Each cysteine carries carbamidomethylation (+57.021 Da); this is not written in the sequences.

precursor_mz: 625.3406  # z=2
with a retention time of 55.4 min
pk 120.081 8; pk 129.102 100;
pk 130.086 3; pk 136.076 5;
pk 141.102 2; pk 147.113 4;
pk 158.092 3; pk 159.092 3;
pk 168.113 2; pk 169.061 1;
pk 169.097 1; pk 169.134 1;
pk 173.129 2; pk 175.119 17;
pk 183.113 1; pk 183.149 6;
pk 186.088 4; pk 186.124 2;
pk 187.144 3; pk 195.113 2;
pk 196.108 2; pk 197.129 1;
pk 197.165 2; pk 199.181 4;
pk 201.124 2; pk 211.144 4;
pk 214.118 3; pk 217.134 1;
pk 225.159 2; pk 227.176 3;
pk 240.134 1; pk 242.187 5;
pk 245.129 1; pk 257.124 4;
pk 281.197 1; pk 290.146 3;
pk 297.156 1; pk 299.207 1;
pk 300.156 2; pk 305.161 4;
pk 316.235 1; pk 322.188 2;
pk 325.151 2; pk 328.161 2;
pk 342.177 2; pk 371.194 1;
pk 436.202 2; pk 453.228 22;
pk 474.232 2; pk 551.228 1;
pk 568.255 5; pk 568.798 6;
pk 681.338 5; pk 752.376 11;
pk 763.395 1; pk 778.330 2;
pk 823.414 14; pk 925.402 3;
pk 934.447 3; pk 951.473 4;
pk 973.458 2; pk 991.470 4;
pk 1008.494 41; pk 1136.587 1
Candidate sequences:
* LKGQAALDMFR: 99%
Theoretical neutral mass: 1248.6649 Da; Error: +1.4 ppm; Source protein: Lipoprotein (TDE_1190, Q73NG3); Protein's organism: Treponema denticola; Measured neutral mass: 1248.667 Da; Residues whose order the peaks leave open: none
Peak assignments: {"175.119": "y1", "322.188": "y2", "453.228": "y3", "568.255": "y4", "681.338": "y5", "752.376": "y6", "823.414": "y7", "951.473": "y8", "1008.494": "y9", "1136.587": "y10", "568.798": "y10 2+", "242.187": "b2", "299.207": "b3", "158.092": "y1-NH3", "305.161": "y2-NH3", "436.202": "y3-NH3", "551.228": "y4-NH3", "934.447": "y8-NH3", "991.470": "y9-NH3", "225.159": "b2-NH3", "281.197": "b3-H2O", "186.088": "internal GQ", "186.124": "internal KG", "257.124": "internal GQA", "300.156": "internal ALD", "328.161": "internal GQAA", "371.194": "internal AALD", "120.081": "immonium F"}

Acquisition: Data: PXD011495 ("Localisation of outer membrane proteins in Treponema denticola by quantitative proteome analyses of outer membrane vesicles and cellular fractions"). Organism(s): Treponema denticola ATCC 35405. Sample conditions: strain: ATCC 35405. The protease here was trypsin. Which instrument and fragmentation? Q Exactive and HCD.